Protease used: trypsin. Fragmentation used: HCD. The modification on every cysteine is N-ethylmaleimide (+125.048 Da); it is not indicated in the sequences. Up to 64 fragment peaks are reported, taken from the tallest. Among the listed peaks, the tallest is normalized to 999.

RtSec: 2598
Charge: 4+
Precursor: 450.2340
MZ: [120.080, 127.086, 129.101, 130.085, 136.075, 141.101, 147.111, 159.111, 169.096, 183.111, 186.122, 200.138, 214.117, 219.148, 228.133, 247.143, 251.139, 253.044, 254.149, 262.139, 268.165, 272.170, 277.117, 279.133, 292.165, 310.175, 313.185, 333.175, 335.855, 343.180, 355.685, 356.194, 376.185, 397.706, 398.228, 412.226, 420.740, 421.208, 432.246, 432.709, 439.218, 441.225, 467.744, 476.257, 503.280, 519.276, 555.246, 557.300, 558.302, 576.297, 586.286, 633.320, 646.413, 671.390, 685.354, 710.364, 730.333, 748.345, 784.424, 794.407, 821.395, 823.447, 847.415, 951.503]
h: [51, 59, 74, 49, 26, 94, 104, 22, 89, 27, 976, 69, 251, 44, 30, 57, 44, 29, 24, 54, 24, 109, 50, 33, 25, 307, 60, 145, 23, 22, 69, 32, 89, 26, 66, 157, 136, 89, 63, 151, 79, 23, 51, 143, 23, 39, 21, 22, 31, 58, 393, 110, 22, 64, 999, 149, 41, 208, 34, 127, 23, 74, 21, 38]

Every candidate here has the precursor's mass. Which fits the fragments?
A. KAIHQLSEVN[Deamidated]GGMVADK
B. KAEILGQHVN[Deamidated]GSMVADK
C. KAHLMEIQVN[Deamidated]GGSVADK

Selected: C, KAHLMEIQVN[Deamidated]GGSVADK. For the b and y ions, the match counts are 5 for A, 5 for B and 16 for C.

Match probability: 0.99
Fragment matches: 147.111 is y(1), 262.139 is y(2), 333.175 is y(3), 432.246 is y(4), 519.276 is y(5), 576.297 is y(6), 633.320 is y(7), 748.345 is y(8), 847.415 is y(9), 200.138 is b(2), 710.364 is b(6), 355.685 is b(6) 2+, 823.447 is b(7), 412.226 is b(7) 2+, 951.503 is b(8), 476.257 is b(8) 2+, 129.101 is y(1)-H2O, 130.085 is y(1)-NH3, 251.139 is y(5)-H2O 2+, 730.333 is y(8)-H2O, 183.111 is b(2)-NH3, 467.744 is b(8)-NH3 2+